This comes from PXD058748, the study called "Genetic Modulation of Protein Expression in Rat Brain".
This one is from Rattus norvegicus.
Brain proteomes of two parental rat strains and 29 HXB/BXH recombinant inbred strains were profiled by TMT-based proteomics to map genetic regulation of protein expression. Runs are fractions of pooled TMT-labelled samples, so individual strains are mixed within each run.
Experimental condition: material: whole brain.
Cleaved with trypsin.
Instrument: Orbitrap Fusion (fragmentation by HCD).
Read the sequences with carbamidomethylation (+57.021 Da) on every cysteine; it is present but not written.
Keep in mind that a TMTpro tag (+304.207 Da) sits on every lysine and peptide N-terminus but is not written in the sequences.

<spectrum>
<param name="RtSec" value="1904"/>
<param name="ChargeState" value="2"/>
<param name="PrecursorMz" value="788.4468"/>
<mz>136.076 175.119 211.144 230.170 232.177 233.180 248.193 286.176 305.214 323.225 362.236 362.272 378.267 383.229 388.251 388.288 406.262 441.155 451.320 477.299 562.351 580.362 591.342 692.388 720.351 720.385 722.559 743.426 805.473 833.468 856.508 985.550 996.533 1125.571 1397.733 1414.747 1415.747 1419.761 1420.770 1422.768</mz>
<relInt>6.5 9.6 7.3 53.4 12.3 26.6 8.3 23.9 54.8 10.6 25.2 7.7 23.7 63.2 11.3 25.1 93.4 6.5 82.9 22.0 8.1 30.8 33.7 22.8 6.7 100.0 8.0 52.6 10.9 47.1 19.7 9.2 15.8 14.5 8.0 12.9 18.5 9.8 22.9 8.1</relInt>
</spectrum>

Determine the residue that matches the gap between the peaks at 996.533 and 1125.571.
The gap is 129.038, which matches glutamate (E), residue mass 129.043.

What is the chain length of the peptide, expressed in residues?
Residues: 8.

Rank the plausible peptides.
TANEIYEK, probability 99%

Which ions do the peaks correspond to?
- y1, 451.320
- y2, 580.362
- y3, 743.426
- y4, 856.508
- y5, 985.550
- b1, 406.262
- b2, 477.299
- b3, 591.342
- b4, 720.385
- b5, 833.468
- b6, 996.533
- b7, 1125.571
- y2-H2O, 562.351
- a1, 378.267
- a4, 692.388
- a5, 805.473
- imm(Y), 136.076
- whole tag, 305.214

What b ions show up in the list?
b1, b2, b3, b4, b5, b6 and b7.

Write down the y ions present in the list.
y1, y2, y3, y4 and y5.

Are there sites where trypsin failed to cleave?
Zero.

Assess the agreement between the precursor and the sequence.
-0.7 ppm, based on a calculated m/z of 788.4473.